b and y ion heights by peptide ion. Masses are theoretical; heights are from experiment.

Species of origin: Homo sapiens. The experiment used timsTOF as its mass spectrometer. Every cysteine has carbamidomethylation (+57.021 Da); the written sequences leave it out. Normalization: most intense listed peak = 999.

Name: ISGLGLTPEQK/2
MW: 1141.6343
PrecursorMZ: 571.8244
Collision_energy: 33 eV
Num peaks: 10
258.145 341 b3
275.171 295 y2
428.250 218 b5
501.267 785 y4
602.314 999 y5
715.398 256 y6
772.420 911 y7
885.504 425 y8
942.525 402 y9
1029.557 230 y10

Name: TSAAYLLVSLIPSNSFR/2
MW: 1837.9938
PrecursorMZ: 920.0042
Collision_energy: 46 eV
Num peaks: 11
607.309 444 b6
707.347 999 y6
720.393 409 b7
819.461 105 b8
820.431 333 y7
906.493 129 b9
933.515 205 y8
1020.547 292 y9
1119.616 409 y10
1232.700 146 y11
1345.784 345 y12

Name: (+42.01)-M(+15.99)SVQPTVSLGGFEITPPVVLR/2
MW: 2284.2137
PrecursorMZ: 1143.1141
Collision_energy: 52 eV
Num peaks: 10
387.271 112 y3
583.393 428 y5
680.445 999 y6
781.493 662 y7
894.577 785 y8
1023.620 805 y9
1058.519 662 b10
1227.710 877 y11
1284.731 550 y12
1484.847 550 y14

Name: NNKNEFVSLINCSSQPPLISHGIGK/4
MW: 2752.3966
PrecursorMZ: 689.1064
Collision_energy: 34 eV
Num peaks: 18
317.218 544 y3
467.225 999 b8^2
509.806 869 y10^2
511.299 276 y5
598.331 89 y6
600.274 390 b5
637.330 699 b11^2
660.867 950 y13^2
717.346 772 b12^2
747.342 211 b6
804.378 463 b14^2
846.410 788 b7
854.446 89 y16^2
921.552 382 y9
933.442 723 b8
954.504 366 y18^2
1018.604 983 y10
1320.727 195 y13

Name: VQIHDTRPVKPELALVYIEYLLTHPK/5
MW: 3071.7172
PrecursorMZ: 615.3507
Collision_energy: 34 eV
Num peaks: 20
381.224 330 y3
478.277 85 b4
482.272 500 y4
557.319 838 y9^2
587.838 753 b10^2
593.304 607 b5
595.356 377 y5
700.886 584 b12^2
708.440 630 y6
757.428 584 b13^2
792.946 630 b14^2
849.489 876 b15^2
850.453 330 b7
871.504 577 y7
899.023 999 b16^2
980.554 292 b17^2
1000.546 446 y8
1101.618 438 b19^2
1174.669 346 b10
1276.694 77 y10

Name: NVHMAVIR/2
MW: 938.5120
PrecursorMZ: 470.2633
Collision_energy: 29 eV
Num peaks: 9
288.203 293 y2
351.178 101 b3
387.271 166 y3
458.309 297 y4
482.218 297 b4
553.255 203 b5
589.349 999 y5
652.324 163 b6
726.408 644 y6

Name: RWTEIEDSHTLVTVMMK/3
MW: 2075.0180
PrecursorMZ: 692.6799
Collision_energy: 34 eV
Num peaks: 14
409.194 509 y3
465.719 862 b7^2
508.262 500 y4
573.278 617 b4
573.804 598 y10^2
577.765 999 b9^2
609.310 186 y5
708.378 529 y6
784.889 88 b13^2
821.462 108 y7
899.943 646 b15^2
930.432 774 b7
960.466 401 y16^2
1017.464 627 b8